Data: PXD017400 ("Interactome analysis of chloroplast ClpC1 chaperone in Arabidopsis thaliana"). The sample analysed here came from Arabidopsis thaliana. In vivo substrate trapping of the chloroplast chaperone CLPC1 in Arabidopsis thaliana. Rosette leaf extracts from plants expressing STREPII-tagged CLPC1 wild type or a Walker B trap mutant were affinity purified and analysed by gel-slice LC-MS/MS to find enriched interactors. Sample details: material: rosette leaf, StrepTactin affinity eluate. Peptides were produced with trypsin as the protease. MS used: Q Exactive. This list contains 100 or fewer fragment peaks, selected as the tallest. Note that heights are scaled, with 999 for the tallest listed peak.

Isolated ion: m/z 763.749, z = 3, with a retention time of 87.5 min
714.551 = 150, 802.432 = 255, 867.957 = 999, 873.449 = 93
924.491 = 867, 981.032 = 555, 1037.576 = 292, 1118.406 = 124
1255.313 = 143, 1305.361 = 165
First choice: NTLLIMTSNVGSSVIEK(+57.02)GGRR (outside chance, 25%); alternatively NTLLIMTSNVGSSVIE(+57.02)KGGRR (outside chance, 10%)
Measured neutral mass: 2288.225 Da
Ions assigned, taking the likeliest candidate: 802.432 y15²⁺ | 867.957 y16²⁺ | 924.491 y17²⁺ | 981.032 y18²⁺ | 1037.576 y19²⁺